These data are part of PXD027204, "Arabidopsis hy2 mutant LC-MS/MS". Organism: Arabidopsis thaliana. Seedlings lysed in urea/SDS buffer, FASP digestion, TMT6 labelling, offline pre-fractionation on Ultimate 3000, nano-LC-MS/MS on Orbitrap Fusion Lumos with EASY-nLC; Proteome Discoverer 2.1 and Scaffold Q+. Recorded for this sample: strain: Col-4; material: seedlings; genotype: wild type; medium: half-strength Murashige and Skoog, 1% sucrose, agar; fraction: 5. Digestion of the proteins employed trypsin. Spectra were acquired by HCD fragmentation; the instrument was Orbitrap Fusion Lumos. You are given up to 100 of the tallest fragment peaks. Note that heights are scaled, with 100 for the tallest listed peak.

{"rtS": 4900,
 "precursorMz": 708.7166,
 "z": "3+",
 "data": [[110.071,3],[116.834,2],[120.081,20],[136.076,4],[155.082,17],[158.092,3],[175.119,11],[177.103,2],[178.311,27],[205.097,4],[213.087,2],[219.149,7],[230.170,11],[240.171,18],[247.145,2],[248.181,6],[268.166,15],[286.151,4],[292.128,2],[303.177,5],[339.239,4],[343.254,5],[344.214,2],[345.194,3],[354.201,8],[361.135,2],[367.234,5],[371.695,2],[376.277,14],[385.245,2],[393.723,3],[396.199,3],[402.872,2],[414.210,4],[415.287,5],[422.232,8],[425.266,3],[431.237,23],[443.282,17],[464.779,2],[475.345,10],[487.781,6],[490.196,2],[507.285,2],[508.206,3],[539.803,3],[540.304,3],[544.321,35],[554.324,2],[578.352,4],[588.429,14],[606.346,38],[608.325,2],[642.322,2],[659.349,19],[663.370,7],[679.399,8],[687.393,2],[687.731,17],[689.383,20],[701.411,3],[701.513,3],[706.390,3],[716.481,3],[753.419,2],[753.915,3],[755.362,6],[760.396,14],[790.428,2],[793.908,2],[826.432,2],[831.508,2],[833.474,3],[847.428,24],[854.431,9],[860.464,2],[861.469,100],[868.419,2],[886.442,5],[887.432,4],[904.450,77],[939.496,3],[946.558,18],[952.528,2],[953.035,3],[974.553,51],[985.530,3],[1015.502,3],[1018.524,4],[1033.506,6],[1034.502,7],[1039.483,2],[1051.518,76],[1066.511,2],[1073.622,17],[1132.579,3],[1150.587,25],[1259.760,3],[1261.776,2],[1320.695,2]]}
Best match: [+229.1629]-GGVYTPGIVFGSTDIQQR (confident)
PTMs: a TMT 6/10/11-plex tag on the N-terminus
Formula: C92[13C]4H151N24[15N]O29
Calculated mass: 2123.1214 Da
Mass error: +3.1 ppm
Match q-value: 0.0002
Neutral mass: 2123.128 Da
Order not fixed by the main ion series: G1-G2, T5-P6
Fragment annotation: imm(F) at 120.081; imm(Y) at 136.076; int PG at 155.082; y1-NH3 at 158.092; y1 at 175.119; int FG-CO at 177.103; int FG at 205.097; int VF-CO at 219.149; intact tag at 230.170; int VF at 247.145; int PGI at 268.166; y2-NH3 at 286.151; int FGS at 292.128; y2 at 303.177; b2 at 344.214; int GSTD at 361.135; int PGIV at 367.234; y6-H2O++ at 371.695; y3-NH3 at 414.210; a3 at 415.287; y3 at 431.237; b3 at 443.282; y4 at 544.321; a4 at 578.352; b4 at 606.346; y5-NH3 at 642.322; y5 at 659.349; b5-H2O at 689.383; y6 at 760.396; a7 at 833.474; y7 at 847.428; b7 at 861.469; y8-H2O at 886.442; y8-NH3 at 887.432; y8 at 904.450; a8 at 946.558; b8 at 974.553; y9-H2O at 1033.506; y9 at 1051.518; b9 at 1073.622; y10-H2O at 1132.579; y10 at 1150.587; y12 at 1320.695